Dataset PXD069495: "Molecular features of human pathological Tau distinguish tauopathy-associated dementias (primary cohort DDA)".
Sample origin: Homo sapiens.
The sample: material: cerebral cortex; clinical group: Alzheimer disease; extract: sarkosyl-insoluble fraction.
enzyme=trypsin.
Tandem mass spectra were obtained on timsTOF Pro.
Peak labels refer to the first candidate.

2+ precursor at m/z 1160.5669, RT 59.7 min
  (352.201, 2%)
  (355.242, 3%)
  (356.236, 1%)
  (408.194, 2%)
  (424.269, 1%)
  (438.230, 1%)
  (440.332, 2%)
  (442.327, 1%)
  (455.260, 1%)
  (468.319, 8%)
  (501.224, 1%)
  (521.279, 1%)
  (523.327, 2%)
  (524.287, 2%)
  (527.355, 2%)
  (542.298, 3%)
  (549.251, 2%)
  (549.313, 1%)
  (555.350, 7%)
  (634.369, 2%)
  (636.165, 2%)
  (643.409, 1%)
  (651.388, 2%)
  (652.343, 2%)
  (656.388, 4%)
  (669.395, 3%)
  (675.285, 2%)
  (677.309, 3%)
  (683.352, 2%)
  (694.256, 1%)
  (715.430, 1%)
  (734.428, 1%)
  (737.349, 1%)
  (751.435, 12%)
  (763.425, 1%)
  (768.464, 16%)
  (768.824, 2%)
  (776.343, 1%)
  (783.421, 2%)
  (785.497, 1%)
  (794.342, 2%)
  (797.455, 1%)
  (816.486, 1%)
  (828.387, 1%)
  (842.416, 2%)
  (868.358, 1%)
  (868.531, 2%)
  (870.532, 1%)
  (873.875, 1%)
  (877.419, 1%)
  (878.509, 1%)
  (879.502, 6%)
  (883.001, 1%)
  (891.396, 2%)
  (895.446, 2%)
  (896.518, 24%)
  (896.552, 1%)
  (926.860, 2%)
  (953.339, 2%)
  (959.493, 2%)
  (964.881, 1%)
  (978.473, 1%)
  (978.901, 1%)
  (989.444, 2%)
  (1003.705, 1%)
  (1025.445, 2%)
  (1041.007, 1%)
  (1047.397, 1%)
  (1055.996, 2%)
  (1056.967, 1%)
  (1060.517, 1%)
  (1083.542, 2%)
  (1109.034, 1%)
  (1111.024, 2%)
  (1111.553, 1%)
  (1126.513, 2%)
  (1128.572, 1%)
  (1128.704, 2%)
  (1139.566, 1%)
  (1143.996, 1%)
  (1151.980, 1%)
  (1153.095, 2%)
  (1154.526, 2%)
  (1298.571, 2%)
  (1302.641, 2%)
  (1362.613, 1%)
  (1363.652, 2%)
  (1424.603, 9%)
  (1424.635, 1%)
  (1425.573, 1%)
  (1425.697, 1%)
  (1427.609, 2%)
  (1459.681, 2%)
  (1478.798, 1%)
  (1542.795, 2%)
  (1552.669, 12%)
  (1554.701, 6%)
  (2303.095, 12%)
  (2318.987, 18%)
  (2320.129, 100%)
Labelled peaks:
- y4, 549.25
- y5, 677.31
- y7, 877.42
- y12, 1424.60
- y13, 1552.67
- b5, 468.32
- b6, 555.35
- b7, 669.40
- b8, 768.46
- b9, 896.52
- b15, 1542.80
- b7-H2O, 651.39
- b8-NH3, 751.44
- b9-H2O, 878.51
- b9-NH3, 879.50
- b14-H2O, 1425.70
- b15-CH4SO, 1478.80
- a6, 527.36
- a9, 868.53
- parent-CH4SO^2, 1128.57
- parent, 2320.13
Likeliest peptide: GALILSNVQPSDTM[+15.9949]VTQC[+71.0371]EAR
Conf.: 0.90
Other candidates: none close
Modified residues: oxidation on M14 and propionamide on C18
Share of listed intensity explained: 58%
Backbone bonds with an ion: 9 of 20
Organism: Homo sapiens
Precursor neutral mass: 2319.119 Da
Order taken from the database: G1-L5, P10-M14, C18-R21